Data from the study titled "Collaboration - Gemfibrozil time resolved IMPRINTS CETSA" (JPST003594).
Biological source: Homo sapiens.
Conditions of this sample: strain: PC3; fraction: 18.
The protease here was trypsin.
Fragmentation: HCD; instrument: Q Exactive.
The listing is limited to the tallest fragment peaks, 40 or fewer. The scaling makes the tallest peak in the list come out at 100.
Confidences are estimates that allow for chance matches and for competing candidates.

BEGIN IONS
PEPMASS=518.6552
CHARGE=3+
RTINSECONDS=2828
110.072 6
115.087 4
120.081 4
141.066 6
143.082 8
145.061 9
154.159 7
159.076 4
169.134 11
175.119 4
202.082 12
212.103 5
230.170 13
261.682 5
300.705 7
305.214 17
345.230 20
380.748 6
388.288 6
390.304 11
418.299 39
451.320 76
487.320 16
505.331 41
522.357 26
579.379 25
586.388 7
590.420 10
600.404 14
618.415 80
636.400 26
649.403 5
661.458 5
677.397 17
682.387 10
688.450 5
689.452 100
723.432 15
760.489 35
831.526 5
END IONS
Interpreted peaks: 115.087 AA-CO internal; 141.066 AS-H2O internal; 143.082 AA internal; 145.061 SG internal; 159.076 AS internal; 202.082 SGG internal; 261.682 y2²⁺; 305.214 whole tag; 390.304 a1; 418.299 b1; 451.320 y1; 487.320 b2-H2O; 505.331 b2; 522.357 y2; 579.379 y3; 590.420 a3; 600.404 b3-H2O; 618.415 b3; 636.400 y4; 661.458 a4; 689.452 b4; 723.432 y5; 760.489 b5; 831.526 b6
Proposed sequence: (+304.21)-ISLAAASGGAK(+304.21) (secure)
PTMs: a TMTpro tag on the N-terminus and a TMTpro tag on K11
Molecular formula: C56[13C]14H122N14[15N]4O20
Calculated mass: 1552.9434 Da
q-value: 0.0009
Source protein: Cytoplasmic dynein 1 heavy chain 1 (DYNC1H1, Q14204)
Protein positions: 4492-4502
Organism: Homo sapiens
Neutral mass: 1552.944 Da
Cleavage: one end was not made by the enzyme
Order not shown by the fragments: none